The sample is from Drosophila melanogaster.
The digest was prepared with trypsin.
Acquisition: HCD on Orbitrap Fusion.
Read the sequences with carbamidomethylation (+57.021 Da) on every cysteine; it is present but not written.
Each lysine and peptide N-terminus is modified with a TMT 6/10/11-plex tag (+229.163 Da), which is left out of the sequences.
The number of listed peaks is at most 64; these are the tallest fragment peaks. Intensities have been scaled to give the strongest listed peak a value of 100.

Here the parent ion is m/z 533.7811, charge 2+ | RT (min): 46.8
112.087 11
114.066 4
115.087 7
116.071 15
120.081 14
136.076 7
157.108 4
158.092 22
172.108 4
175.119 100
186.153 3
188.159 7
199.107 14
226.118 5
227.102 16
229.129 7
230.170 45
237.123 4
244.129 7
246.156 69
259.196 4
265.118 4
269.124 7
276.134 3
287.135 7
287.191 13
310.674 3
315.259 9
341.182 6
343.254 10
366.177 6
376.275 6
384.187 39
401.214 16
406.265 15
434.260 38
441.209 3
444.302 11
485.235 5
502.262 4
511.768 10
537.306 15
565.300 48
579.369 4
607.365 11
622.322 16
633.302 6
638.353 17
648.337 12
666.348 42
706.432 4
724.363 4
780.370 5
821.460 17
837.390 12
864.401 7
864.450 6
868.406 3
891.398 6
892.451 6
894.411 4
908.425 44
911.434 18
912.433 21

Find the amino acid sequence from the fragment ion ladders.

From precursor m/z 533.7811 and charge 2+, the neutral mass comes to 1065.548 Da.

y ions, from the C-terminus, starting at water plus a proton (19.018):
y1 175.119: +156.101 = R
y3 401.214: +226.095 = a gap consistent with E + P
y4 502.262: +101.048 = T
y5 633.302: +131.040 = M
y6 780.370: +147.068 = F
Mass difference, last y ion to MH+: 286.18 = G with the terminal +229.16

b-ion ladder, read starting at the N-terminus, from a single proton (1.007):
b1 287.191: +286.184 = G with the terminal +229.16
b2 434.260: +147.069 = F
b3 565.300: +131.040 = M
b4 666.348: +101.048 = T
b6 892.451: +226.103 = a gap consistent with E + P
MH+ less water exceeds the last b ion by 156.09, corresponding to R

Result: GFMT<226.103>R, incomplete where a mass is shown.

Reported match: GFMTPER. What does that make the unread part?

Gap 226.103 -> PE (226.095)
Peptide mass: 1065.548 Da (calculated).

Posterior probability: 99%
Fragment ions:
- 112.087: R-NH3 immonium
- 120.081: F immonium
- 157.108: y1-H2O
- 158.092: y1-NH3
- 175.119: y1
- 199.107: int(TP)
- 227.102: int(PE)
- 230.170: cleaved tag
- 259.196: a1
- 287.135: y2-NH3
- 287.191: b1
- 384.187: y3-NH3
- 401.214: y3
- 406.265: a2
- 434.260: b2
- 485.235: y4-NH3
- 502.262: y4
- 537.306: a3
- 565.300: b3
- 633.302: y5
- 638.353: a4
- 648.337: b4-H2O
- 666.348: b4
- 780.370: y6
- 864.450: a6
- 892.451: b6